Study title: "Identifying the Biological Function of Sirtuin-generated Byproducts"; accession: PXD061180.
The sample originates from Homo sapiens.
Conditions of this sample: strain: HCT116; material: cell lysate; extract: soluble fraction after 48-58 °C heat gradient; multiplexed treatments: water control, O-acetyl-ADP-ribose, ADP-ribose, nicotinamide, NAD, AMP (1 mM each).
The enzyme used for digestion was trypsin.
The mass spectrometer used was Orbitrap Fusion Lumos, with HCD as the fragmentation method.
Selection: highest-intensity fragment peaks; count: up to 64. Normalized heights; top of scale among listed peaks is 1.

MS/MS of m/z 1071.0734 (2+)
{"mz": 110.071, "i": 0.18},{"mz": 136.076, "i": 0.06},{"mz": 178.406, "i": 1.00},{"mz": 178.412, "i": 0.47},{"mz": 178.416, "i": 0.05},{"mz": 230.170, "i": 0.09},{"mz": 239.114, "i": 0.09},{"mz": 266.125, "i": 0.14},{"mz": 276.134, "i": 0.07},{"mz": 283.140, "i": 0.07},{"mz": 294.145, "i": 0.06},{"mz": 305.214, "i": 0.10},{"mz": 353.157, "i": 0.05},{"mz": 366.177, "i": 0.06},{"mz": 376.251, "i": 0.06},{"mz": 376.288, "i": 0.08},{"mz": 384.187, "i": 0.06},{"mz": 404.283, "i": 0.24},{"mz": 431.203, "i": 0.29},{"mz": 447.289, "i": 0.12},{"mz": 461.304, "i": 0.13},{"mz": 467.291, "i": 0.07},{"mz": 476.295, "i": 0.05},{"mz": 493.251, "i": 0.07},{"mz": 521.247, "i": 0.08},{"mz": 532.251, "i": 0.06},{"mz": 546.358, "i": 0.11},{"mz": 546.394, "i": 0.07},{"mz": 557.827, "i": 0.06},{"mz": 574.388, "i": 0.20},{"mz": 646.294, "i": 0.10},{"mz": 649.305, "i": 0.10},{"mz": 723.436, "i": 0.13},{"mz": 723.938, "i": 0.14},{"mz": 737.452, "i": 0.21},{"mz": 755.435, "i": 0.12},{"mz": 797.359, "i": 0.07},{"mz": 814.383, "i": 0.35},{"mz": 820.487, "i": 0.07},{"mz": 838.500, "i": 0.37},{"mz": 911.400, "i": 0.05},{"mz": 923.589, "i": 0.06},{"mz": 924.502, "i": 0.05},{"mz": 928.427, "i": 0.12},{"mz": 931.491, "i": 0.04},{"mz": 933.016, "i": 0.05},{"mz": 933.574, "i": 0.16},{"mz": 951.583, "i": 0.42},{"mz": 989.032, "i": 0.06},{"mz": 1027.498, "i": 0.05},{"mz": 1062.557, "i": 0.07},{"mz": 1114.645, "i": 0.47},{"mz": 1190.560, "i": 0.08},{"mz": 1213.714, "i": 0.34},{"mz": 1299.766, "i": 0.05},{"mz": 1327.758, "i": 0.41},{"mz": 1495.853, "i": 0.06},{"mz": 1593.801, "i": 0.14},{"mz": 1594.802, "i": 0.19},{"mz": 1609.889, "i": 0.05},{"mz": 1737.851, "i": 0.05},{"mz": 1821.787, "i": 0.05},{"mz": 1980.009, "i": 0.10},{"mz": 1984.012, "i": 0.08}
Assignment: [TMTpro]-VGLYTIYVNPANTHQF, 0.99
Elemental formula: C94[13C]7H150N22[15N]2O27
Mass error: +2.1 ppm
Intensity explained: 64%
Cleavages seen: 13 of 15
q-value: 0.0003
Protein's organism: Homo sapiens
Precursor neutral mass: 2140.132 Da
Peptide ends: one end was not made by the enzyme
Stretches of unproven order: P10-A11, Q15-F16
Fragment annotation:
{"mz": 110.071, "i": 0.18} (Imm-H),{"mz": 136.076, "i": 0.06} (Imm-Y),{"mz": 178.406, "i": 1.00} (?),{"mz": 178.412, "i": 0.47} (?),{"mz": 178.416, "i": 0.05} (?),{"mz": 230.170, "i": 0.09} (?),{"mz": 239.114, "i": 0.09} (internal TH),{"mz": 266.125, "i": 0.14} (internal HQ),{"mz": 276.134, "i": 0.07} (y2-H2O),{"mz": 283.140, "i": 0.07} (internal NPA),{"mz": 294.145, "i": 0.06} (y2),{"mz": 305.214, "i": 0.10} (intact tag),{"mz": 353.157, "i": 0.05} (internal NTH),{"mz": 366.177, "i": 0.06} (?),{"mz": 376.251, "i": 0.06} (?),{"mz": 376.288, "i": 0.08} (a1),{"mz": 384.187, "i": 0.06} (internal PANT),{"mz": 404.283, "i": 0.24} (b1),{"mz": 431.203, "i": 0.29} (y3),{"mz": 447.289, "i": 0.12} (?),{"mz": 461.304, "i": 0.13} (b2),{"mz": 467.291, "i": 0.07} (?),{"mz": 476.295, "i": 0.05} (?),{"mz": 493.251, "i": 0.07} (?),{"mz": 521.247, "i": 0.08} (internal PANTH),{"mz": 532.251, "i": 0.06} (y4),{"mz": 546.358, "i": 0.11} (?),{"mz": 546.394, "i": 0.07} (a3),{"mz": 557.827, "i": 0.06} (?),{"mz": 574.388, "i": 0.20} (b3),{"mz": 646.294, "i": 0.10} (y5),{"mz": 649.305, "i": 0.10} (internal PANTHQ),{"mz": 723.436, "i": 0.13} (?),{"mz": 723.938, "i": 0.14} (?),{"mz": 737.452, "i": 0.21} (b4),{"mz": 755.435, "i": 0.12} (?),{"mz": 797.359, "i": 0.07} (y7-NH3),{"mz": 814.383, "i": 0.35} (y7),{"mz": 820.487, "i": 0.07} (b5-H2O),{"mz": 838.500, "i": 0.37} (b5),{"mz": 911.400, "i": 0.05} (y8-NH3),{"mz": 923.589, "i": 0.06} (a6),{"mz": 924.502, "i": 0.05} (b14^2+),{"mz": 928.427, "i": 0.12} (y8),{"mz": 931.491, "i": 0.04} (?),{"mz": 933.016, "i": 0.05} (?),{"mz": 933.574, "i": 0.16} (b6-H2O),{"mz": 951.583, "i": 0.42} (b6),{"mz": 989.032, "i": 0.06} (?),{"mz": 1027.498, "i": 0.05} (y9),{"mz": 1062.557, "i": 0.07} (parent-NH3^2+),{"mz": 1114.645, "i": 0.47} (b7),{"mz": 1190.560, "i": 0.08} (y10),{"mz": 1213.714, "i": 0.34} (b8),{"mz": 1299.766, "i": 0.05} (a9),{"mz": 1327.758, "i": 0.41} (b9),{"mz": 1495.853, "i": 0.06} (b11),{"mz": 1593.801, "i": 0.14} (?),{"mz": 1594.802, "i": 0.19} (?),{"mz": 1609.889, "i": 0.05} (b12),{"mz": 1737.851, "i": 0.05} (y15),{"mz": 1821.787, "i": 0.05} (?),{"mz": 1980.009, "i": 0.10} (?),{"mz": 1984.012, "i": 0.08} (?)